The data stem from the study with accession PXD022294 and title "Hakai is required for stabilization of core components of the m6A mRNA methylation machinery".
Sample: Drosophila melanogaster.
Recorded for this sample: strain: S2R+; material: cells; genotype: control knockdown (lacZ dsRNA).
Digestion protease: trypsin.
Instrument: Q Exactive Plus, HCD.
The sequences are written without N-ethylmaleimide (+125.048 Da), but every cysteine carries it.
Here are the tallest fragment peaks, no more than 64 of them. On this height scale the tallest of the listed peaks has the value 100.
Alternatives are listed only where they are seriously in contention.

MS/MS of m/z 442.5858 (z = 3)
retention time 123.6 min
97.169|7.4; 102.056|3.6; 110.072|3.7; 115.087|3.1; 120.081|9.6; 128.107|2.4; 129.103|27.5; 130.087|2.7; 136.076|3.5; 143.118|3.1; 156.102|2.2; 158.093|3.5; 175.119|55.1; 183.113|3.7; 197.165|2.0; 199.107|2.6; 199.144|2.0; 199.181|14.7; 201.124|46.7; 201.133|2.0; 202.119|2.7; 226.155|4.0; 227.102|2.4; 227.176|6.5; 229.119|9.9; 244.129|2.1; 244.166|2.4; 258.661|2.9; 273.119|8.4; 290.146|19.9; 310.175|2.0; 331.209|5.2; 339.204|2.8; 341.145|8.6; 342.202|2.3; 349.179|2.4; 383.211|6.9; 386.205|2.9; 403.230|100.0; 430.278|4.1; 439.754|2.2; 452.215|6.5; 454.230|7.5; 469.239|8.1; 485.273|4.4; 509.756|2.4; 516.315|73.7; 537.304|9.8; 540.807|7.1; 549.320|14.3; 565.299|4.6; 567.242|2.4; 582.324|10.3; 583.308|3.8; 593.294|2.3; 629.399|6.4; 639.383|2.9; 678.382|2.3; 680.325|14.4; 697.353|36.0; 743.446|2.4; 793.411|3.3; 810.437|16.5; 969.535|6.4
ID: DIKPENILIDR (99%)
PTMs: none
Elemental formula: C58H100N16O19
Error: +0.4 ppm
Intensity explained: 79%
From protein: non-specific serine/threonine protein kinase (sti, M9PI41)
Protein positions: 232-242
Organism: Drosophila melanogaster
Neutral mass: 1324.736 Da
Residues the ladder does not order: D1-I2, P4-E5
Peak identities: y1 = 175.119 | y2 = 290.146 | y3 = 403.230 | y3++ = 202.119 | y4 = 516.315 | y4++ = 258.661 | y5 = 629.399 | y6 = 743.446 | y8 = 969.535 | y8++ = 485.273 | y9++ = 549.320 | b2 = 229.119 | b5 = 583.308 | b6 = 697.353 | b6++ = 349.179 | b7 = 810.437 | y1-NH3 = 158.093 | y2-NH3 = 273.119 | y3-NH3 = 386.205 | y9-NH3++ = 540.807 | b3-H2O = 339.204 | b5-H2O = 565.299 | b6-NH3 = 680.325 | b7-NH3 = 793.411 | a2 = 201.124 | internal-PE-CO = 199.107 | internal-IL-CO = 199.181 | internal-KP = 226.155 | internal-PE = 227.102 | internal-IL = 227.176 | internal-PEN = 341.145 | internal-LID = 342.202 | internal-PENI = 454.230 | internal-KPEN = 469.239 | immonium E = 102.056